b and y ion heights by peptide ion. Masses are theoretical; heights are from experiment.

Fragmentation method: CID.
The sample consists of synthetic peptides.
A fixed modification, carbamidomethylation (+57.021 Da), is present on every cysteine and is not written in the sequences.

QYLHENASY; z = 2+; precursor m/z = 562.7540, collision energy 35
182.081 <55> "y(1)"
269.113 <57> "y(2)"
292.129 <6> "b(2)"
336.161 <1> "b(5)++"
340.150 <9> "y(3)"
393.182 <3> "b(6)++"
405.213 <5> "b(3)"
417.193 <2> "y(7)++"
428.701 <19> "b(7)++"
454.193 <26> "y(4)"
472.217 <100> "b(8)++"
498.725 <6> "y(8)++"
542.272 <6> "b(4)"
583.236 <5> "y(5)"
671.315 <4> "b(5)"
720.295 <6> "y(6)"
785.358 <8> "b(6)"
833.379 <10> "y(7)"
856.395 <54> "b(7)"
943.427 <53> "b(8)"
996.442 <2> "y(8)"

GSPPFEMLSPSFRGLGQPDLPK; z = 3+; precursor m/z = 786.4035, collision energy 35
706.388 <43> "y(13)++"
749.904 <57> "y(14)++"
754.409 <14> "y(7)"
806.446 <29> "y(15)++"
871.967 <29> "y(16)++"
1058.548 <100> "y(19)++"
1107.075 <43> "y(20)++"

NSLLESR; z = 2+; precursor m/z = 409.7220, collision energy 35
175.119 <2> "y(1)"
202.082 <25> "b(2)"
262.151 <13> "y(2)"
309.184 <2> "y(5)++"
315.166 <52> "b(3)"
352.701 <5> "y(6)++"
391.194 <46> "y(3)"
428.250 <16> "b(4)"
504.278 <100> "y(4)"
557.293 <5> "b(5)"
617.362 <54> "y(5)"
704.394 <5> "y(6)"

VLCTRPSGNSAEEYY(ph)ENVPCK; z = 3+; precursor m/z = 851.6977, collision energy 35
307.143 <5> "y(2)"
373.190 <4> "b(3)"
404.196 <100> "y(3)"
503.265 <8> "y(4)"
536.764 <2> "b(10)++"
572.282 <6> "b(11)++"
576.725 <10> "y(8)++"
617.308 <6> "y(5)"
630.339 <21> "b(5)"
636.804 <12> "b(12)++"
641.247 <2> "y(9)++"
701.325 <18> "b(13)++"
705.768 <4> "y(10)++"
727.392 <2> "b(6)"
746.350 <15> "y(6)"
782.857 <25> "b(14)++"
784.802 <3> "y(12)++"
814.424 <4> "b(7)"
871.445 <1> "b(8)"
904.371 <11> "b(15)++"
962.377 <11> "y(16)++"
968.893 <12> "b(16)++"
985.488 <6> "b(9)"
989.380 <35> "y(7)"
1025.914 <32> "b(17)++"
1040.427 <5> "y(17)++"
1072.520 <3> "b(10)"
1075.448 <84> "b(18)++"
1090.951 <4> "y(18)++"
1123.975 <2> "b(19)++"
1143.557 <11> "b(11)"
1152.443 <20> "y(8)"
1170.967 <19> "y(19)++"
1203.990 <3> "b(20)++"
1272.600 <8> "b(12)"
1281.486 <3> "y(9)"
1401.643 <6> "b(13)"
1410.528 <4> "y(10)"
1564.706 <2> "b(14)"

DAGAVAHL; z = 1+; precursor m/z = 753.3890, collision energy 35
244.093 <1> "b(3)"
269.161 <32> "y(2)"
315.130 <4> "b(4)"
340.198 <29> "y(3)"
414.198 <4> "b(5)"
439.266 <8> "y(4)"
485.235 <13> "b(6)"
510.303 <5> "y(5)"
567.325 <14> "y(6)"
622.294 <100> "b(7)"
638.362 <34> "y(7)"

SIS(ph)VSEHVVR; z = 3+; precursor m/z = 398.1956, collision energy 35
175.119 <1> "y(1)"
201.123 <11> "b(2)"
255.661 <1> "y(4)++"
274.187 <1> "y(2)"
363.698 <10> "y(6)++"
368.122 <2> "b(3)"
373.256 <2> "y(3)"
413.233 <7> "y(7)++"
496.732 <100> "y(8)++"
510.315 <1> "y(4)"
553.274 <1> "y(9)++"

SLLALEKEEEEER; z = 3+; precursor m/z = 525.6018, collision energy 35
201.123 <10> "b(2)"
314.207 <7> "b(3)"
385.245 <5> "b(4)"
433.204 <3> "y(3)"
442.758 <2> "b(8)++"
474.717 <2> "y(7)++"
498.329 <4> "b(5)"
507.279 <5> "b(9)++"
539.238 <10> "y(8)++"
562.247 <2> "y(4)"
571.801 <2> "b(10)++"
595.780 <23> "y(9)++"
631.299 <41> "y(10)++"
687.841 <100> "y(11)++"
691.289 <2> "y(5)"

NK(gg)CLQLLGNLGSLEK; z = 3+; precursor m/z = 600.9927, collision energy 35
276.155 <2> "y(2)"
357.188 <6> "b(2)"
379.684 <5> "b(5)++"
380.714 <4> "y(7)++"
389.239 <2> "y(3)"
409.224 <3> "y(8)++"
436.226 <28> "b(6)++"
465.766 <21> "y(9)++"
476.271 <15> "y(4)"
492.768 <100> "b(7)++"
517.219 <3> "b(3)"
521.279 <20> "b(8)++"
522.308 <14> "y(10)++"
533.293 <56> "y(5)"
578.301 <10> "b(9)++"
586.338 <4> "y(11)++"
630.303 <4> "b(4)"
634.843 <80> "b(10)++"
642.880 <1> "y(12)++"
646.377 <8> "y(6)"
663.353 <8> "b(11)++"
706.869 <4> "b(12)++"
722.895 <5> "y(13)++"
758.361 <11> "b(5)"
760.420 <19> "y(7)"
763.411 <4> "b(13)++"
817.441 <90> "y(8)"
827.933 <13> "b(14)++"
871.445 <25> "b(6)"
930.525 <13> "y(9)"
984.530 <2> "b(7)"
1041.551 <1> "b(8)"
1043.609 <4> "y(10)"